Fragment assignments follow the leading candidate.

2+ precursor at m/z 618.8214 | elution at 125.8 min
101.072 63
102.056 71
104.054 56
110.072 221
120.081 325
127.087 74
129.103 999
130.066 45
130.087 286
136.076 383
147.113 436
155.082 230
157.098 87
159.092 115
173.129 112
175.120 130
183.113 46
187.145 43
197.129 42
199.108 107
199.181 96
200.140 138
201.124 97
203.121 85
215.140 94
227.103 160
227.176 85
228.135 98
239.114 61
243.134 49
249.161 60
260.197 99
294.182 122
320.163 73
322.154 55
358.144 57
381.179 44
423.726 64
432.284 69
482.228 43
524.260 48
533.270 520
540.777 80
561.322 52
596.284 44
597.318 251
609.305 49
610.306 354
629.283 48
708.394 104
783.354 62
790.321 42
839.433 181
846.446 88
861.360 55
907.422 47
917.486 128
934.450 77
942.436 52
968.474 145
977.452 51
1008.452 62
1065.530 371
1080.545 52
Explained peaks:
m/z 102.06: imm. E
m/z 104.05: imm. M
m/z 120.08: imm. F
m/z 129.10: y1-H2O
m/z 130.09: y1-NH3
m/z 147.11: y1
m/z 260.20: y2
m/z 358.14: internal-PEM
m/z 381.18: b3-NH3
m/z 432.28: y4
m/z 524.26: y9-H2O 2+
m/z 533.27: y9 2+
m/z 561.32: y5
m/z 610.31: precursor-NH3 2+
m/z 708.39: y6
m/z 839.43: y7
m/z 968.47: y8
m/z 1065.53: y9
Top candidate: [+43.0058]-KPEMFETAIK (99%)
Molecular formula: C55H89N13O17S
Calculated monoisotopic mass: 1235.6220 Da
Precursor error: +5.0 ppm
Matched intensity: 50%
From protein: General transcription factor II-I (GTF2I, P78347)
Protein's organism: Homo sapiens
Measured neutral mass: 1235.628 Da

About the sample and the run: The sample is from Homo sapiens. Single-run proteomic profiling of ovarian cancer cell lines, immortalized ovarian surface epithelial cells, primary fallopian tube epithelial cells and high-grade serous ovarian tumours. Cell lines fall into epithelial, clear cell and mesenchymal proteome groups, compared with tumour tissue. Conditions of this sample: material: cell line; strain: IGROV1. Cleavage enzyme: trypsin. Precursors were fragmented using HCD.